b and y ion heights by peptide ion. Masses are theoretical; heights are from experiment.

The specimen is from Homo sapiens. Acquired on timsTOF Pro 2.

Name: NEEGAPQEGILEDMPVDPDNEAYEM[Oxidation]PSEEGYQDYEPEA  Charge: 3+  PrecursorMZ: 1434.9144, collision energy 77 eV
219.098	259	y2
244.093	251	b2
316.150	999	y3
373.135	183	b3
445.193	191	y4
501.194	162	b5
598.247	166	b6
608.256	174	y5
723.283	225	y6
726.305	383	b7
851.342	251	y7
855.348	89	b8
912.369	111	b9
1014.405	238	y8
1025.453	285	b10
1071.427	149	y9
1138.537	123	b11
1200.469	174	y10
1267.580	217	b12
1382.607	200	b13
1513.597	115	y13
1513.647	196	b14
1660.632	234	y14
1709.769	38	b16
1789.675	42	y15
1824.796	102	b17
1952.738	204	y16

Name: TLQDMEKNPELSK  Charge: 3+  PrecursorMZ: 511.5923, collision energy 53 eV
215.139	347	b2
234.145	801	y2
347.229	365	y3
476.271	999	y4
529.253	293	b9(2+)
573.324	951	y5
650.316	54	b11(2+)
687.367	401	y6
815.462	317	y7
944.505	275	y8
1075.545	60	y9
1190.572	389	y10

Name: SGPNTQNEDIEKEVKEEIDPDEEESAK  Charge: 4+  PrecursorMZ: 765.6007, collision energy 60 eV
218.150	735	y2
242.114	446	b3
305.182	347	y3
356.156	454	b4
434.225	479	y4
452.698	429	y8(2+)
457.204	355	b5
510.212	685	y9(2+)
563.267	371	y5
692.310	644	y6
759.844	438	y13(2+)
807.337	396	y7
828.348	157	b8
904.389	999	y8
943.375	512	b9
1002.468	487	y17(2+)
1019.416	503	y9
1116.524	438	y19(2+)
1132.500	190	y10
1238.067	347	y21(2+)
1261.543	83	y11
1390.586	503	y12
1541.708	256	b14
1746.792	380	y15